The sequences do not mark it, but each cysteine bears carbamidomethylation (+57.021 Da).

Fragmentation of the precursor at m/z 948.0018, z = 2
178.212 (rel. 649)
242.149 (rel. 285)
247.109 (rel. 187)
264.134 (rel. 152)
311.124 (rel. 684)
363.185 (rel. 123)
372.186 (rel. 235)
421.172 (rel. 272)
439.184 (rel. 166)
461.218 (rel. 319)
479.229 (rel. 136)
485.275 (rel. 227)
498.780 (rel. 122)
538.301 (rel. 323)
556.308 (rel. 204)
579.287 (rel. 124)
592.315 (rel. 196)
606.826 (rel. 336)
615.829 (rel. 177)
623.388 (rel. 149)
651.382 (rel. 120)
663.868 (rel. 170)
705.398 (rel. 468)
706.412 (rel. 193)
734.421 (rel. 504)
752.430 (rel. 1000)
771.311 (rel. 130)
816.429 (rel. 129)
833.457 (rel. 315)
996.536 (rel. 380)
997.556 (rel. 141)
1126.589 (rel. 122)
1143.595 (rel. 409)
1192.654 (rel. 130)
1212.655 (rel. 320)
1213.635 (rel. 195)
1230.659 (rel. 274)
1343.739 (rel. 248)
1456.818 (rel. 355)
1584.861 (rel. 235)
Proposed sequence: EK(gg)LAPVPFFSLLQYE, probability 0.99
Modified residues: a diglycine remnant of ubiquitin on K2
Formula: C91H135N19O25
Intensity explained: 74%
Bonds covered: 9 of 14
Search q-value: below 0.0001
Protein: Adenine phosphoribosyltransferase (APRT, P07741)
Protein positions: 166-180
Organism: Homo sapiens
Measured neutral mass: 1893.989 Da
Order not fixed by the main ion series: E1-K2, P5-V6, P7-F8, F9-S10, Y14-E15
Assigned peaks:
  752.430 b6
  311.124 y2
  734.421 b6-H2O
  705.398 internal-PFFSLL
  1143.595 y9
  996.536 b8
  1456.818 b12
  606.826 b10-H2O++
  538.301 b4-H2O
  1212.655 b10-H2O
  242.149 internal-LQ
  1230.659 b10
  421.172 y3-H2O
  1343.739 b11
  372.186 b2
  1584.861 b13
  485.275 b3
  556.308 b4
  592.315 internal-PFFSL
  1213.635 b10-NH3
  615.829 b10++
  663.868 b11-NH3++
  439.184 y3
  479.229 internal-PFFS
  498.780 b8++
  1126.589 b9-NH3

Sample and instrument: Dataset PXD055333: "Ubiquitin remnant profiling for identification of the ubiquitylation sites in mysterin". The specimen is from Homo sapiens. Experimental condition: strain: HEK293T; material: cells; extract: K-ε-GG ubiquitin remnant peptide enrichment. Digestion: trypsin. The mass spectrometer used was Orbitrap Fusion Lumos, with HCD as the fragmentation method.